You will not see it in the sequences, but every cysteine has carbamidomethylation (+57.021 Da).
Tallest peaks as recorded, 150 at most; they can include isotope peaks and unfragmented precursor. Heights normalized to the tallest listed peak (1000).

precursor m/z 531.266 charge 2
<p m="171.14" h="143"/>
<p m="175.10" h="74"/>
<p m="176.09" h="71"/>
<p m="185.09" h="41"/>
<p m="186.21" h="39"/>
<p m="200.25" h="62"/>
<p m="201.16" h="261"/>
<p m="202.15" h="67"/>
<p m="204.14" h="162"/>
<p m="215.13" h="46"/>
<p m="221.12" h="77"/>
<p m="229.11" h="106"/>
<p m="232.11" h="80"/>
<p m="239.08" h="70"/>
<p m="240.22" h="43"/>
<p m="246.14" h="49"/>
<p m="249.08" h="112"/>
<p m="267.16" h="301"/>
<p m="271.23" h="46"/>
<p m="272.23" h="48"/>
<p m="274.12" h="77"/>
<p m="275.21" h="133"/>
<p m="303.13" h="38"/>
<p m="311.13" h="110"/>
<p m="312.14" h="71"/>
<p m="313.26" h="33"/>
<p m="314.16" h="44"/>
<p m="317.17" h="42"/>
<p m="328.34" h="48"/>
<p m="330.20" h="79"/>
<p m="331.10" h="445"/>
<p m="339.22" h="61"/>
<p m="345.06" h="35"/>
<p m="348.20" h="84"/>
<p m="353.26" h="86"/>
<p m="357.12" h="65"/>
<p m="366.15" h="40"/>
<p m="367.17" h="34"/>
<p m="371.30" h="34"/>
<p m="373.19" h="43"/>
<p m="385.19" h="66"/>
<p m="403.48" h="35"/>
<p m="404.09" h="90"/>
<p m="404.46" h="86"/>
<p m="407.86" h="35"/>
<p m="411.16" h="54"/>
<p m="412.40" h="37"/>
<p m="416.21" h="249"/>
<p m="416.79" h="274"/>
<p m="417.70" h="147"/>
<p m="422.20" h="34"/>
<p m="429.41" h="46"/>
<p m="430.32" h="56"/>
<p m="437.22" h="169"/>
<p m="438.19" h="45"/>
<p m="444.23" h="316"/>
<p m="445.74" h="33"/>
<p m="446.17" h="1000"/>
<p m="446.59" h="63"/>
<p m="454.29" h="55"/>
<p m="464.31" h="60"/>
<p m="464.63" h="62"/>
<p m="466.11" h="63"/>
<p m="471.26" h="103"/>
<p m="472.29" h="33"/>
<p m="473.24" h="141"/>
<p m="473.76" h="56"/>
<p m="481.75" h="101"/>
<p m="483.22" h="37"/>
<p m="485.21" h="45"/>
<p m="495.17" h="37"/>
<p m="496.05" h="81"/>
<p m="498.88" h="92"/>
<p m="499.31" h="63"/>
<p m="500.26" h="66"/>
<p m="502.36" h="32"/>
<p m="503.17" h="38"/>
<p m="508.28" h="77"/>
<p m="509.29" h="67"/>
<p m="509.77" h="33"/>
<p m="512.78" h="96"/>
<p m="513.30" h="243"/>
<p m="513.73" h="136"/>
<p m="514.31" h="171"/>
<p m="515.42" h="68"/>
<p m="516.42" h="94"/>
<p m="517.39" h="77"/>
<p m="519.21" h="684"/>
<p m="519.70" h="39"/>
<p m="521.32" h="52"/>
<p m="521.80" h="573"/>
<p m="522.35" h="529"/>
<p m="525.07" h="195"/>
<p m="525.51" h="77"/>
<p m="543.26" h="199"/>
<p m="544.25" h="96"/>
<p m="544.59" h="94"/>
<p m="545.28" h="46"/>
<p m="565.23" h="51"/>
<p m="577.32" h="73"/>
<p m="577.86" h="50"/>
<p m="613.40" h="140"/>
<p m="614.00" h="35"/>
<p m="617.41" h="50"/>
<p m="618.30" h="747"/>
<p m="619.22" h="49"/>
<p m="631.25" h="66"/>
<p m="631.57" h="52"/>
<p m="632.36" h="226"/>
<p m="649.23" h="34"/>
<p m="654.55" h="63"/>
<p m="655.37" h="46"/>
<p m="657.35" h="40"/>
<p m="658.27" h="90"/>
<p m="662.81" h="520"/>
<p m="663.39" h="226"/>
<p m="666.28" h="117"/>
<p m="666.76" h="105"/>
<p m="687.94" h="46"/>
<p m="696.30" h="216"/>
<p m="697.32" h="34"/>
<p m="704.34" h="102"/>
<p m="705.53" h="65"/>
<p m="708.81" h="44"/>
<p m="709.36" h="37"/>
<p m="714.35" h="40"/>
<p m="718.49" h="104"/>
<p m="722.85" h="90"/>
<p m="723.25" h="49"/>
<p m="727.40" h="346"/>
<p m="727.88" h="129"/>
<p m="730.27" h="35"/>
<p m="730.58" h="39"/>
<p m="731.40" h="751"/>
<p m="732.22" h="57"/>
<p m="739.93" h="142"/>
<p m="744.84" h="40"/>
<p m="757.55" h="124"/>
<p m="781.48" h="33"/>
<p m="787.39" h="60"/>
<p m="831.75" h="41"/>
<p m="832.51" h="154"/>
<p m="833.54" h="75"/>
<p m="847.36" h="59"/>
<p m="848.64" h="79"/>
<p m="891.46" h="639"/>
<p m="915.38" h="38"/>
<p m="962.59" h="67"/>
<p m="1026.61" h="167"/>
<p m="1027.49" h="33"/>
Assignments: 204.14 y2 | 275.21 y3 | 404.09 y4 | 519.21 y5 | 618.30 y6 | 731.40 y7 | 891.46 y8 | 446.17 y8^2+ | 481.75 y9^2+ | 171.14 b2 | 331.10 b3 | 444.23 b4 | 543.26 b5 | 658.27 b6 | 787.39 b7 | 915.38 b9 | 714.35 y7-17 | 303.13 a3 | 416.21 a4 | 521.80 precursor-18^2+ | 544.25 b5 isotope | 619.22 y6 isotope | 732.22 y7 isotope
Best candidate: VACLVDEAGK (99%)
Formula: C44H76N12O16S; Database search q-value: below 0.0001; Source protein: Alkyl hydroperoxide reductase subunit C/ Thiol specific antioxidant domain-containing protein (AB1Y20_014076, A0AB34IIB0); Position in protein: 93-102; Species: Prymnesium parvum; Precursor neutral mass: 1060.517 Da; Order taken from the database: none

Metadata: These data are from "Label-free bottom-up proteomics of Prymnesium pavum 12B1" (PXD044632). Sample organism: Prymnesium parvum. Experimental condition: strain: 12B1; material: lyophilized cell pellet; extract: tryptic peptides (urea/SDS lysate). Proteins were digested with trypsin. Fragmentation: CID; instrument: Orbitrap Fusion. Low-resolution MS/MS; allow 0.5 m/z on fragment masses.